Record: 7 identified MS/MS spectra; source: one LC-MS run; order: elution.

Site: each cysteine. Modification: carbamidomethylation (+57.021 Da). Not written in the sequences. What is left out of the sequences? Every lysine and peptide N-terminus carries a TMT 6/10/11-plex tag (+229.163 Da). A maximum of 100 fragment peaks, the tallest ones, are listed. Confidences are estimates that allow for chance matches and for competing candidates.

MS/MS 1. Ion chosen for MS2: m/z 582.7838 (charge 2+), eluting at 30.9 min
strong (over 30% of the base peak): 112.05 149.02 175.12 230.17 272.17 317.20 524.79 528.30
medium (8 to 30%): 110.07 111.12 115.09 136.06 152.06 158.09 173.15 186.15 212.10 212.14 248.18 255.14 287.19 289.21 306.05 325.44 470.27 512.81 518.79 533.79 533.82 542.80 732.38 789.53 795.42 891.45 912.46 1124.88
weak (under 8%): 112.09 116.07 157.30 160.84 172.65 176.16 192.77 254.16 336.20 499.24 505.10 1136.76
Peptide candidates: {"SPNPST[Phospho]PR": 0.90, "SPNPS[Phospho]TPR": 0.05}
Chemical formula: C43[13C]4H79N13[15N]O18P | Intensity explained: 42% | Cleavages seen: 4 of 7 | Species: Homo sapiens | Order not shown by the fragments: P2-N3, P4-T6
Annotated peaks (first sequence):
112.09: imm. R-NH3
158.09: y(1)-NH3
175.12: y(1)
230.17: intact tag
254.16: y(2)-H2O
255.14: y(2)-NH3
272.17: y(2)
289.21: a(1)
317.20: b(1)
528.30: b(3)
533.79: precursor-H3PO4++
795.42: b(6)-H3PO4

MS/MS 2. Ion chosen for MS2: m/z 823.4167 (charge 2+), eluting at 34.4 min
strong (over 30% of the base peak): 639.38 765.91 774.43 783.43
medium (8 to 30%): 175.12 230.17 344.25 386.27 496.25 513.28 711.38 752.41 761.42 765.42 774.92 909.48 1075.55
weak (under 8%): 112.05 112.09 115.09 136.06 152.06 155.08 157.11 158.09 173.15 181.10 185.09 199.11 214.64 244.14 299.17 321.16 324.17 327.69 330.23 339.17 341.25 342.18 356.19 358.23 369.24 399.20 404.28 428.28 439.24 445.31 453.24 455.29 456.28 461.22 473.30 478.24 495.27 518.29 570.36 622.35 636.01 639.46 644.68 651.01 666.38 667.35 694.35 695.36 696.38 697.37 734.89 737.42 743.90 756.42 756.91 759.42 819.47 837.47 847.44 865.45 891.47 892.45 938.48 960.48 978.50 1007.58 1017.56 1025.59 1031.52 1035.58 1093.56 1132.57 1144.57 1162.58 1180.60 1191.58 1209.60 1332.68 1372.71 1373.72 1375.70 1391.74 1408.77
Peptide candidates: {"RSPS[Phospho]PTPTPGPSR": 0.99}
Chemical formula: C64[13C]4H114N20[15N]O24P | Intensity explained: 49% | Cleavages seen: 7 of 12 | Species: Homo sapiens | Order not shown by the fragments: P5-T6, P7-T8, P9-S12
Annotated peaks:
112.09: imm. R-NH3
155.08: internal PG
157.11: y(1)-H2O
158.09: y(1)-NH3
175.12: y(1)
181.10: internal PT-H2O
185.09: internal SP
199.11: internal PT
230.17: intact tag
244.14: y(2)-H2O
339.17: internal PGPS
342.18: y(3)-NH3
356.19: y(7)++
386.27: b(1)
399.20: y(4)-NH3
445.31: a(2)
455.29: b(2)-H2O
456.28: b(2)-NH3
473.30: b(2)
495.27: y(5)-H2O
496.25: y(5)-NH3
513.28: y(5)
518.29: b(8)-H3PO4++
570.36: b(3)
639.38: b(4)-H3PO4
694.35: y(7)-NH3
711.38: y(7)
774.43: precursor-H3PO4++
837.47: b(6)-H3PO4
891.47: y(9)-H2O
892.45: y(9)-NH3
909.48: y(9)
978.50: y(10)-H3PO4
1035.58: b(8)-H3PO4
1075.55: y(11)-H3PO4
1162.58: y(12)-H3PO4

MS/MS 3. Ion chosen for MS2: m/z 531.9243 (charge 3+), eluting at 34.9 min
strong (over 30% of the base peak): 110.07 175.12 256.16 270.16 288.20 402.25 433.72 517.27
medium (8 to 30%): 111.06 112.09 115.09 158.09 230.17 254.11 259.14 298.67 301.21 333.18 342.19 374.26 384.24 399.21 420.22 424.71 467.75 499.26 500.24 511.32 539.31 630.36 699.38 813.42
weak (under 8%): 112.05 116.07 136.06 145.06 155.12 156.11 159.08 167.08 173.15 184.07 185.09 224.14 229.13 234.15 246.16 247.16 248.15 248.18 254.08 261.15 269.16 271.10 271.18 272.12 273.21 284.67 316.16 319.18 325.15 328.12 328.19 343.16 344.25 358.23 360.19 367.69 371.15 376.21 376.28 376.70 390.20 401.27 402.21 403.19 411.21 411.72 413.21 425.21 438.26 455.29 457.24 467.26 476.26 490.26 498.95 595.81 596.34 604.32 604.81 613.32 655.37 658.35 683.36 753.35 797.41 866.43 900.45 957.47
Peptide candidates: {"ATHGSNS[Phospho]LPSSAR": 0.99}
Chemical formula: C59[13C]4H106N20[15N]O25P | Intensity explained: 65% | Cleavages seen: 11 of 12 | Species: Homo sapiens | Order not shown by the fragments: none
Annotated peaks:
110.07: imm. H
112.09: imm. R-NH3
145.06: internal GS
158.09: y(1)-NH3
159.08: internal SA
167.08: internal PS-H2O
175.12: y(1)
185.09: internal PS
229.13: y(2)-NH3
230.17: intact tag
246.16: y(2)
254.11: internal PSS-H2O
259.14: y(5)++
261.15: b(3)-H2O++
270.16: b(3)++
272.12: internal PSS
273.21: a(1)
298.67: b(4)++
301.21: b(1)
316.16: y(3)-NH3
342.19: b(5)++
343.16: internal PSSA
374.26: a(2)
384.24: b(2)-H2O
390.20: b(6)-H2O++
399.21: b(6)++
402.21: y(4)-H2O
402.25: b(2)
403.19: y(4)-NH3
420.22: y(4)
433.72: b(7)-H3PO4++
490.26: b(8)-H3PO4++
499.26: precursor-H3PO4+++
500.24: y(5)-NH3
511.32: a(3)
517.27: y(5)
539.31: b(3)
613.32: y(6)-NH3
630.36: y(6)
655.37: a(5)
683.36: b(5)
699.38: y(7)-H3PO4
797.41: b(6)
813.42: y(8)-H3PO4
866.43: b(7)-H3PO4
900.45: y(9)-H3PO4
957.47: y(10)-H3PO4

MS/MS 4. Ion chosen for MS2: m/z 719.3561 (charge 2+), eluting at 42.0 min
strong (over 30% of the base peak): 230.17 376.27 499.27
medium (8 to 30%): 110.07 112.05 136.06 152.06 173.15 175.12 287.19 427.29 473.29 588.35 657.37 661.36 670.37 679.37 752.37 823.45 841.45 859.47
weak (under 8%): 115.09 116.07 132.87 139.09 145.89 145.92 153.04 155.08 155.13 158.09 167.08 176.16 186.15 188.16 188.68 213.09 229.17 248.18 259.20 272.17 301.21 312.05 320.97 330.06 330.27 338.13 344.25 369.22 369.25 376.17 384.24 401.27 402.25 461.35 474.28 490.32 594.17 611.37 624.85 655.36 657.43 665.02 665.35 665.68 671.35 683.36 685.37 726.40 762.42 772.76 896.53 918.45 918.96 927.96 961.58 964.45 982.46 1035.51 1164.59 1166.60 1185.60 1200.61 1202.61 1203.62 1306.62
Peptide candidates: {"GPDPSS[Phospho]PDK": 0.99}
Chemical formula: C53[13C]8H99N12[15N]2O23P | Intensity explained: 53% | Cleavages seen: 6 of 8 | Species: Homo sapiens | Order not shown by the fragments: P4-S5, P7-D8
Annotated peaks:
230.17: intact tag
259.20: a(1)
287.19: b(1)
376.27: y(1)
384.24: b(2)
473.29: y(2)-H2O
474.28: y(2)-NH3
499.27: b(3)
588.35: y(3)
655.36: a(5)
657.37: y(4)-H3PO4
670.37: precursor-H3PO4++
683.36: b(5)
752.37: b(6)-H3PO4
841.45: y(6)-H3PO4
964.45: b(8)-H3PO4

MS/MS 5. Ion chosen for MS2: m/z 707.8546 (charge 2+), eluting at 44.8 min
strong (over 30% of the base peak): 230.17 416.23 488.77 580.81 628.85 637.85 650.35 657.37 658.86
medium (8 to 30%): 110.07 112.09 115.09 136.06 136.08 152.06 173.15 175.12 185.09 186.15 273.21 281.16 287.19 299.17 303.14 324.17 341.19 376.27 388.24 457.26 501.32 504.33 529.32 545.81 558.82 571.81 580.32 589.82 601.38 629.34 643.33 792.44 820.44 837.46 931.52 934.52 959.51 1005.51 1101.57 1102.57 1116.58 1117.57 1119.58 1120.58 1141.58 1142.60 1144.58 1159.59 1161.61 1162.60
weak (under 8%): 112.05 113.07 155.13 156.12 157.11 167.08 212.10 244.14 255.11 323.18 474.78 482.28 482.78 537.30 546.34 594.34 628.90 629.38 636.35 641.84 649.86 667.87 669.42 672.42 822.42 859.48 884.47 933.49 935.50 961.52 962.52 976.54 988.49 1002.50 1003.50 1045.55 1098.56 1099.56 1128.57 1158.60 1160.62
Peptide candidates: {"GELQYRPS[Phospho]R": 0.99}
Chemical formula: C55[13C]4H97N17[15N]O20P | Intensity explained: 35% | Cleavages seen: 8 of 8 | Species: Homo sapiens | Order not shown by the fragments: none
Annotated peaks:
112.09: imm. R-NH3
136.08: imm. Y
157.11: y(1)-H2O
175.12: y(1)
230.17: intact tag
244.14: y(2)-H3PO4
287.19: b(1)
341.19: y(3)-H3PO4
388.24: a(2)
416.23: b(2)
488.77: b(6)++
501.32: a(3)
529.32: b(3)
537.30: b(7)++
571.81: b(8)-H3PO4++
629.38: a(4)
657.37: b(4)
658.86: precursor-H3PO4++
792.44: a(5)
820.44: b(5)
959.51: b(6)-NH3
976.54: b(6)

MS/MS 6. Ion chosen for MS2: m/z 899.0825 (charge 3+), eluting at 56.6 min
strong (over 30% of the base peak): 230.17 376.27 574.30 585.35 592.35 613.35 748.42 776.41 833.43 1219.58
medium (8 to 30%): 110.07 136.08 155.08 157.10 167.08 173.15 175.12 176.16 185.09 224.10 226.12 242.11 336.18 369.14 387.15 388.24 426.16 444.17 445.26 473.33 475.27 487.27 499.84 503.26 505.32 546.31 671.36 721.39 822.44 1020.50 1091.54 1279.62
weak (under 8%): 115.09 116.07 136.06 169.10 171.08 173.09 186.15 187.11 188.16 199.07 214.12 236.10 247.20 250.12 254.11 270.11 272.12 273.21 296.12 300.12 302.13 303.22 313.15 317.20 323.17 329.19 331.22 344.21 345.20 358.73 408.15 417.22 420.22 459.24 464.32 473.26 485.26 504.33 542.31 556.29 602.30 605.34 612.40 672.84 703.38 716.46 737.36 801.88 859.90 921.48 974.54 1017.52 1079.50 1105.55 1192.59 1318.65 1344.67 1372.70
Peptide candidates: {"TGGPAYGPSSDVSTAS[Phospho]ETESEK": 0.95}
Chemical formula: C104[13C]8H178N25[15N]2O47P | Intensity explained: 64% | Cleavages seen: 15 of 21 | Species: Homo sapiens | Order not shown by the fragments: P8-S9, S10-D11, S13-E17
Annotated peaks:
136.08: imm. Y
155.08: internal GP
157.10: internal PS-CO
167.08: internal PS-H2O
169.10: internal PA
173.09: internal TA
185.09: internal PS
187.11: internal VS
224.10: internal GPS-H2O
226.12: internal GPA
230.17: intact tag
242.11: internal GPS
254.11: internal PSS-H2O
272.12: internal PSS
302.13: internal SDV
303.22: a(1)
331.22: b(1)
376.27: y(1)
387.15: internal PSSD
388.24: b(2)
445.26: b(3)
505.32: y(2)
542.31: b(4)
585.35: a(5)
592.35: y(3)
613.35: b(5)
703.38: y(4)-H2O
721.39: y(4)
748.42: a(6)
776.41: b(6)
822.44: y(5)
833.43: b(7)
1017.52: b(9)
1020.50: y(7)-H3PO4
1091.54: y(8)-H3PO4
1192.59: y(9)-H3PO4
1219.58: b(11)
1279.62: y(10)-H3PO4
1318.65: b(12)

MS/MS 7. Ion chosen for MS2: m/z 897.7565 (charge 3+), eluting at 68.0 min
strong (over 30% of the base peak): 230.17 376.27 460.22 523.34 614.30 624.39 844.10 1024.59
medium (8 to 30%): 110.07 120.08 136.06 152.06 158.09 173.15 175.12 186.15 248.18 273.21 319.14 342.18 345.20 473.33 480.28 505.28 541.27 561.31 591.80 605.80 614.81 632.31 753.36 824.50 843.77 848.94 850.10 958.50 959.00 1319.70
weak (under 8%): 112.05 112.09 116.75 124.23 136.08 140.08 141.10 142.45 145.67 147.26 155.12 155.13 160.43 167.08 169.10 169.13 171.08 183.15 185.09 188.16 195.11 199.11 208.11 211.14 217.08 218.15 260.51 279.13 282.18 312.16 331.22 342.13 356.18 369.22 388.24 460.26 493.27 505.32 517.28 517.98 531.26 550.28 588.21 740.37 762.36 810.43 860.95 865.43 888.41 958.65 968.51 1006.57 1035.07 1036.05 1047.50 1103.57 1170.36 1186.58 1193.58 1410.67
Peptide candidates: {"DDAT[Phospho]PVRDEPM[Oxidation]DAESITFK": 0.98}
Chemical formula: C106[13C]8H182N25[15N]2O43PS | Intensity explained: 43% | Cleavages seen: 8 of 18 | Species: Homo sapiens | Order not shown by the fragments: T4-D12, A13-E14, S15-I16
Annotated peaks:
112.09: imm. R-NH3
120.08: imm. F
230.17: intact tag
342.13: internal DEP
345.20: b(1)
376.27: y(1)
460.22: b(2)
523.34: y(2)
531.26: b(3)
541.27: b(8)-H3PO4++
561.31: y(8)-H2O++
605.80: b(9)-H3PO4++
614.30: b(4)-H3PO4
624.39: y(3)
824.50: y(5)
1006.57: y(7)-H2O
1024.59: y(7)
1319.70: y(10)-CH4SO

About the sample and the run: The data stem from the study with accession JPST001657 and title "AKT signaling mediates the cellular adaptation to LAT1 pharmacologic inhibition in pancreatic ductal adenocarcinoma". Sample organism: Homo sapiens. Digested with trypsin. Which instrument? Q Exactive.